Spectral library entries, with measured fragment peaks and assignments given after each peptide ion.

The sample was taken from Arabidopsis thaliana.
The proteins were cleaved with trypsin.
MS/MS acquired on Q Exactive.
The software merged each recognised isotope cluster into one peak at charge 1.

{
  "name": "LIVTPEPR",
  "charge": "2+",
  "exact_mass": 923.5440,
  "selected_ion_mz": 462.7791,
  "m_z": [120.081, 129.102, 131.081, 136.075, 147.113, 149.045, 159.076, 166.053, 173.128, 175.119, 185.165, 195.076, 199.180, 200.138, 201.123, 212.103, 213.159, 215.138, 216.134, 223.063, 227.101, 227.175, 230.113, 237.123, 249.124, 249.159, 249.637, 255.144, 272.171, 292.181, 299.061, 300.161, 313.121, 325.186, 341.016, 341.218, 355.068, 359.027, 373.219, 406.236, 414.207, 429.088, 430.087, 430.236, 440.740, 442.277, 444.259, 456.254, 472.254, 481.240, 498.266, 555.285, 556.285, 569.337, 583.350, 588.283, 592.282, 593.340, 599.314, 611.349, 633.340, 637.299, 647.335, 648.297, 654.354, 680.374, 696.427, 698.381, 706.397, 711.349, 765.393, 770.393, 792.363, 811.361, 811.463, 822.622, 834.451, 853.429, 923.486],
  "rel": [12, 15, 2, 7, 2, 2, 2, 22, 2, 6, 11, 2, 50, 1, 7, 8, 2, 1, 1, 3, 1, 24, 3, 1, 1, 3, 6, 5, 25, 1, 2, 3, 9, 10, 11, 13, 2, 48, 2, 2, 1, 8, 12, 1, 2, 1, 2, 3, 2, 3, 36, 5, 6, 4, 2, 1, 2, 1, 28, 3, 1, 3, 5, 2, 1, 3, 7, 100, 6, 2, 1, 2, 1, 2, 2, 1, 1, 1, 12],
  "assignment": ["", "", "", "", "", "", "", "", "internal VT-CO", "y1", "internal IV-CO", "", "a2", "", "internal VT", "", "internal IV", "", "", "", "internal PE", "b2", "", "", "", "", "y4²⁺", "y2-NH3", "y2", "", "", "y5²⁺", "", "", "", "", "", "", "", "y7²⁺", "", "", "", "", "", "", "", "", "", "y4-NH3", "y4", "", "", "", "", "", "", "", "y5", "", "", "", "", "", "", "y6-H2O", "", "y6", "", "", "", "", "", "", "y7", "", "", "", ""]
}
Estimated probability: 0.99